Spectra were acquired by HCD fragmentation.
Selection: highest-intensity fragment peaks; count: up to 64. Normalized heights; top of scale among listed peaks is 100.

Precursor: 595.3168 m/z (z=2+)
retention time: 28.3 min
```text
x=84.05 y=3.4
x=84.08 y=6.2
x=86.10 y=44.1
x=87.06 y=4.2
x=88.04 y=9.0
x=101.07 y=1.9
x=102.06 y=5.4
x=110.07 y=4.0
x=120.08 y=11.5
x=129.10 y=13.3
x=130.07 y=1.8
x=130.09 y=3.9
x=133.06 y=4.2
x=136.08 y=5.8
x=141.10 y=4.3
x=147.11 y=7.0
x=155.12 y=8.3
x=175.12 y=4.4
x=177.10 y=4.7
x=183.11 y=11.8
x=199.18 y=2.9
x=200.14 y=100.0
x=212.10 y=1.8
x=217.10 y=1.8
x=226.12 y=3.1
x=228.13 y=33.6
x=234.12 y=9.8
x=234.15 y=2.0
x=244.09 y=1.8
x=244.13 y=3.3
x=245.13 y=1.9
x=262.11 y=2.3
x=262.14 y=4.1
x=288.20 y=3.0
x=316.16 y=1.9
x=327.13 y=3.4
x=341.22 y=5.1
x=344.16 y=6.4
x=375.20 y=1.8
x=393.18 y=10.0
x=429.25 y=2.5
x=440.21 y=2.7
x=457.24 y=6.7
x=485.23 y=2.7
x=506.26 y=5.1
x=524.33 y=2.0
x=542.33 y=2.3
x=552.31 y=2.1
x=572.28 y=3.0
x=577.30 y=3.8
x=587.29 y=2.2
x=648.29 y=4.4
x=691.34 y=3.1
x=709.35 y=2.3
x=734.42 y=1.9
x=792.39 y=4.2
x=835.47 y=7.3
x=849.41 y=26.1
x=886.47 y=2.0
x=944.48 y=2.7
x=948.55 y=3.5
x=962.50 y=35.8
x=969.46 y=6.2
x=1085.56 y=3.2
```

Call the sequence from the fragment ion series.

The precursor appears at m/z 595.3168 with charge 2+; its neutral mass is 1188.619 Da.

The y series is read from the C-terminus and starts from water plus a proton (19.018):
y1 147.11: +128.09 = K
y2 262.14: +115.03 = D
y3 393.18: +131.04 = M
y4 506.26: +113.08 = L/I
y5 577.30: +71.04 = A
y6 691.34: +114.04 = N
y7 792.39: +101.05 = T
y8 849.41: +57.02 = G
y9 962.50: +113.09 = L/I
Going from the last y ion to the whole peptide (MH+): 227.13 = a gap, perhaps A + R, or L/I + N, or Q + V

The b ions, taken from the N-terminus, build up from a proton (1.007):
b2 228.13: +227.12 = a gap, perhaps A + R, or L/I + N, or Q + V
b3 341.22: +113.09 = L/I

What the steps support is {227.12}LGTNALMDK; they leave the rest open. I and L are not distinguished.

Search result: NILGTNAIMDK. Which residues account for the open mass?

- NI: calculated 227.127, observed 227.12
Calculated mass 1188.617 Da; observed 1188.619 Da.

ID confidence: 0.99
Labelled peaks:
y1	147.11
y2	262.14
y3	393.18
y4	506.26
y5	577.30
y6	691.34
y7	792.39
y8	849.41
y9	962.50
b2	228.13
b3	341.22
y1-H2O	129.10
y1-NH3	130.09
y2-H2O	244.13
y9-H2O	944.48
a1	87.06
a2	200.14
int GTNA	344.16
Imm-K-NH3	84.08
Imm-L/I	86.10
Imm-D	88.04
Another precursor seems to contribute: NFLNPNDPYHAYYR (3+), giving y1 175.12, b3 375.20, y4 572.28, y5 709.35, y7 969.46